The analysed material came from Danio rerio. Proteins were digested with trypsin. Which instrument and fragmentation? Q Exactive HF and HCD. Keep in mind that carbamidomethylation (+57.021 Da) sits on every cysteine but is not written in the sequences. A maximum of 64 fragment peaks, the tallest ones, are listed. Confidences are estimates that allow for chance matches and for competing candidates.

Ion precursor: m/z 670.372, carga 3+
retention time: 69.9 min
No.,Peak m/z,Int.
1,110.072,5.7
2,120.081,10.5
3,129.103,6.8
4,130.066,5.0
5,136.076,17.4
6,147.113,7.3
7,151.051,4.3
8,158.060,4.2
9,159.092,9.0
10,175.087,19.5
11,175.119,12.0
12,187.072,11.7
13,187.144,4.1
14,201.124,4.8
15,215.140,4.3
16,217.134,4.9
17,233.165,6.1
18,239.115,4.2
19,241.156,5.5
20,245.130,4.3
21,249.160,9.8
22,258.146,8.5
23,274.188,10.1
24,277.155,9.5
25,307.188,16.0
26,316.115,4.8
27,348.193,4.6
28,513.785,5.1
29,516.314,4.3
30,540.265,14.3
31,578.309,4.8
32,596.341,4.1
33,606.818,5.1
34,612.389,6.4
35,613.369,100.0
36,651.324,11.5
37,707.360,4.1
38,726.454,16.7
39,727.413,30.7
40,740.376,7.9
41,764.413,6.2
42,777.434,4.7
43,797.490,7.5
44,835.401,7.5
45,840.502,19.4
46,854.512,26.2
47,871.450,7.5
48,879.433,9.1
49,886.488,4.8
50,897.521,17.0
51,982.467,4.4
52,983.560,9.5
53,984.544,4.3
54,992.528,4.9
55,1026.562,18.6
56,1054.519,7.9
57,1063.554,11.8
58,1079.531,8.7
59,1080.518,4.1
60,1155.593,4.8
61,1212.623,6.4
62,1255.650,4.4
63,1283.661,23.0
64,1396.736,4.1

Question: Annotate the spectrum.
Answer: y1 (175.119) | internal-GE (187.072) | internal-TL-CO (187.144) | internal-TL (215.140) | y2 (274.188) | y5++ (307.188) | internal-GEE (316.115) | b9++ (513.785) | y4 (516.314) | b10++ (578.309) | y5-NH3 (596.341) | b11++ (606.818) | b5 (612.389) | y5 (613.369) | y6 (726.454) | b6 (727.413) | y7 (797.490) | b7 (840.502) | y8 (854.512) | b8 (897.521) | y9 (983.560) | b9 (1026.562) | b10 (1155.593) | b11 (1212.623) | b12 (1283.661) | b13 (1396.736)

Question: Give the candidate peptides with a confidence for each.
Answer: RIQTLDLGEEGAIPLEVR (prob. 0.99)

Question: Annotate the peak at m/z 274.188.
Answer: The ion y2 gives the peak at m/z 274.188; it corresponds to the last 2 residues (VR), charge 1+.

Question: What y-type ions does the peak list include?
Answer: y1, y2, y4, y5, y6, y7, y8 and y9.